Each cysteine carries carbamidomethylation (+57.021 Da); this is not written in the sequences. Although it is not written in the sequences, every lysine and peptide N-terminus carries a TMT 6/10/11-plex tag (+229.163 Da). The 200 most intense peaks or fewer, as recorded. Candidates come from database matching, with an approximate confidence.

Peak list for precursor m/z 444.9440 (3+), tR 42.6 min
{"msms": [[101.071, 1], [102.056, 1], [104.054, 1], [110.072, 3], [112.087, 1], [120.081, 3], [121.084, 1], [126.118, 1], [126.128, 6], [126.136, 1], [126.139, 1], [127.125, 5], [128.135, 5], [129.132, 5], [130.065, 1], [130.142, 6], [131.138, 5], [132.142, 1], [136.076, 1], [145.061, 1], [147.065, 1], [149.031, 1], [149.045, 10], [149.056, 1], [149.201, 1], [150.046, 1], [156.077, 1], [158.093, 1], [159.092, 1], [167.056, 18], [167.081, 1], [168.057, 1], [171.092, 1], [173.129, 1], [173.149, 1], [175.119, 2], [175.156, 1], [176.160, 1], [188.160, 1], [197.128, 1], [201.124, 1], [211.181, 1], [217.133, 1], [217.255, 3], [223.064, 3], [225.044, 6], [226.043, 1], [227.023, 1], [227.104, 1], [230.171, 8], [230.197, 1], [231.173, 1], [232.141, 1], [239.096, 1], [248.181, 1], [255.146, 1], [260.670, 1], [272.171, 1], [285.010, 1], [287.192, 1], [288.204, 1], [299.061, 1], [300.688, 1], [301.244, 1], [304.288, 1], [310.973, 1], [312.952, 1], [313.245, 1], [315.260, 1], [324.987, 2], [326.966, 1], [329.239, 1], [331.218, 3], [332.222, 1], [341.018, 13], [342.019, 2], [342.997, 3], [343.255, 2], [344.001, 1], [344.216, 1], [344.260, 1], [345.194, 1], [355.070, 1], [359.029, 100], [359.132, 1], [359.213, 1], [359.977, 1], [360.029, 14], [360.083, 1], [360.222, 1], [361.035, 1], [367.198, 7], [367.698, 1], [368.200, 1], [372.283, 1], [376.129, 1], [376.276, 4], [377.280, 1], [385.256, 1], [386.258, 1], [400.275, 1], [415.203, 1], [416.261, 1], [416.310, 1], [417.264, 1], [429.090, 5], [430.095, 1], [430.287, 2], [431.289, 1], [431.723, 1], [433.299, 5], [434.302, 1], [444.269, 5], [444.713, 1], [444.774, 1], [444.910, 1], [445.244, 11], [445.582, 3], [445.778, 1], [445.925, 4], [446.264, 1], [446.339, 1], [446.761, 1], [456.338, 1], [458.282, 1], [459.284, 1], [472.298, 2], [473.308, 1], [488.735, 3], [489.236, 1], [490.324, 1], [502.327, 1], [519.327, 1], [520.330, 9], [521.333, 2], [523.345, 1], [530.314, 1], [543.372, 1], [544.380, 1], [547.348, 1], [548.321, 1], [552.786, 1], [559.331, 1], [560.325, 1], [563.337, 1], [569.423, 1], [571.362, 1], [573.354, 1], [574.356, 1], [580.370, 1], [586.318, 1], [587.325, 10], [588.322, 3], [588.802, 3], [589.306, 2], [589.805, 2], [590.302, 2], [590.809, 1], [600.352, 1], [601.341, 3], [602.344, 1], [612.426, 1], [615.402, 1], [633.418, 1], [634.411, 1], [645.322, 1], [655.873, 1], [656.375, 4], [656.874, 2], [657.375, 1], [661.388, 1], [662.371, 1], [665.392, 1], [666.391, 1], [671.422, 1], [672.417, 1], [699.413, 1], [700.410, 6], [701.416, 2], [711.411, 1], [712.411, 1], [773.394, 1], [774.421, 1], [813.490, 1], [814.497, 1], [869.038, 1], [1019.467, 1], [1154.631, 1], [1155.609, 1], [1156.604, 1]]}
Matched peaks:
y1	376.276
y2	433.299
y3	520.330
y3^2	260.670
y4	633.418
b1	329.239
b2	458.282
b3	587.325
b4	700.410
b5	813.490
y4-H2O	615.402
a1	301.244
a2	430.287
a3	559.331
a4	672.417
immonium E	102.056
intact tag	230.171
tag reporter	126.118
tag reporter	126.128
tag reporter	126.136
tag reporter	127.125
tag reporter	128.135
tag reporter	129.132
tag reporter	130.142
tag reporter	131.138
tag reporter isotope	132.142
intact tag isotope	231.173
y1 isotope	377.280
a2 isotope	431.289
y2 isotope	434.302
b2 isotope	459.284
y3 isotope	521.333
b4 isotope	701.416
b5 isotope	814.497
Possible peptides: {"VEEILSGK": "high, 99%"}
Mods: only the fixed ones | Elemental formula: C54[13C]8H107N11[15N]2O18 | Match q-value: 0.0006 | Source protein: Fatty acyl-CoA reductase 1 (Far1, Q66H50) | Location: 56-63 | Taxon: Rattus norvegicus | Neutral mass: 1331.810 Da | Order not shown by the fragments: none

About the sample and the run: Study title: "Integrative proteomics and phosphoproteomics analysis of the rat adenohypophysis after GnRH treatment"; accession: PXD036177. The biological material was derived from Rattus norvegicus. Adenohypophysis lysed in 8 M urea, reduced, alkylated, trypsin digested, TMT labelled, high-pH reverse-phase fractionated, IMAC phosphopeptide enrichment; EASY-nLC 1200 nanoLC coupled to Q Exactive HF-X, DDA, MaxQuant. Conditions of this sample: material: adenohypophysis; multiplexed conditions: negative control and GnRH (gonadorelin) treated. Protein digestion was performed with trypsin. Peptide fragmentation: HCD.